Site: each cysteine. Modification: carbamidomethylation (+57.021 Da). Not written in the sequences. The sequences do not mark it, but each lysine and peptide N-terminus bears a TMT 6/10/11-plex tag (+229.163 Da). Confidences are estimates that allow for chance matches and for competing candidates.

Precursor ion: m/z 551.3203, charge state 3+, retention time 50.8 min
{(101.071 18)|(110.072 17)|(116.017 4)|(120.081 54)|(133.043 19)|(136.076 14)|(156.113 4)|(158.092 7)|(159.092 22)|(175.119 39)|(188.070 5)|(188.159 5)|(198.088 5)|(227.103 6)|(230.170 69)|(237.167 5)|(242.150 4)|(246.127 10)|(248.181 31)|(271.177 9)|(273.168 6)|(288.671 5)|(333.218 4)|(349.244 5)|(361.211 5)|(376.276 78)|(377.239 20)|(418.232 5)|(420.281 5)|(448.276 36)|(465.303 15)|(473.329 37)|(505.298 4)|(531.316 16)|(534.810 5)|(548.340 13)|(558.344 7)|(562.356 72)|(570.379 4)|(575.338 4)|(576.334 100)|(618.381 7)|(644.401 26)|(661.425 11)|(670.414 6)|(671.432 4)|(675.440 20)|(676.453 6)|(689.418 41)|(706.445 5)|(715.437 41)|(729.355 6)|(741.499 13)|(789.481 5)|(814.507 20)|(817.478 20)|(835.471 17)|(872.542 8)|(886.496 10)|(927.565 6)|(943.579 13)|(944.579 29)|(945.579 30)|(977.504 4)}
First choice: FAQLQCLWK, 0.99
Molecular formula: C72[13C]8H124N16[15N]2O17S | Mass error: +4.2 ppm | Matched intensity: 56% | Protein match: Solute carrier family 66 member 3 (SLC66A3, Q8N755) | Organism: Homo sapiens | Measured neutral mass: 1650.939 Da
Peak annotations: 101.071 (immonium Q), 120.081 (immonium F), 133.043 (immonium C(cam)), 159.092 (immonium W), 230.170 (cleaved tag), 242.150 (int(QL)), 273.168 (y2-NH3++), 349.244 (a1), 376.276 (y1), 377.239 (b1), 420.281 (a2), 448.276 (b2), 548.340 (a3), 562.356 (y2), 576.334 (b3), 661.425 (a4), 675.440 (y3), 689.418 (b4), 789.481 (a5), 817.478 (b5), 835.471 (y4), 977.504 (b6)

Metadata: The sample was obtained from Homo sapiens. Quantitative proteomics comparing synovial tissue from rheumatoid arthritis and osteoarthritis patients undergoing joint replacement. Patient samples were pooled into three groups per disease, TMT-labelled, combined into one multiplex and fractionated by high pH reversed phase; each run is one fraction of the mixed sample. Sample details: run type: fraction series; material: synovial tissue; mixed groups: rheumatoid arthritis pools and osteoarthritis pools; extract: high pH reversed-phase peptide fraction. The digest was prepared with trypsin. Acquisition details: instrument Q Exactive, fragmentation HCD.